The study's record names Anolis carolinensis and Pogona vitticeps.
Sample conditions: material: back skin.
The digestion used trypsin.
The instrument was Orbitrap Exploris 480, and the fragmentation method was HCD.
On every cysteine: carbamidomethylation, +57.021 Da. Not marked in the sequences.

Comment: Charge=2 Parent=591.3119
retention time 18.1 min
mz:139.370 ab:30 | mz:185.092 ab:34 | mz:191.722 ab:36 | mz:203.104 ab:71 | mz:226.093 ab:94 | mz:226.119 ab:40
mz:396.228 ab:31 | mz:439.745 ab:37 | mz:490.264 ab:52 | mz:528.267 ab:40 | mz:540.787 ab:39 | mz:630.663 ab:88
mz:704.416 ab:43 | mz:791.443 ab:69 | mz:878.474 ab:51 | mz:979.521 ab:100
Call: TTTSSSSIKGGR, 0.90
Modified residues: none; Theoretical neutral mass: 1180.6048 Da; Error: +3.8 ppm; Matched intensity: 62%; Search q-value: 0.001; Source protein: Keratin, type II cytoskeletal cochleal-like (LOC110090297, A0A6J0VFV2); Location: 624-635; Species: Pogona vitticeps; Observed mass: 1180.609 Da; Order not fixed by the main ion series: S6-R12
Ion assignments:
704.416 → y7+
791.443 → y8+
396.228 → y8++
878.474 → y9+
439.745 → y9++
979.521 → y10+
490.264 → y10++
540.787 → y11++
203.104 → b2+
185.092 → b2-H2O+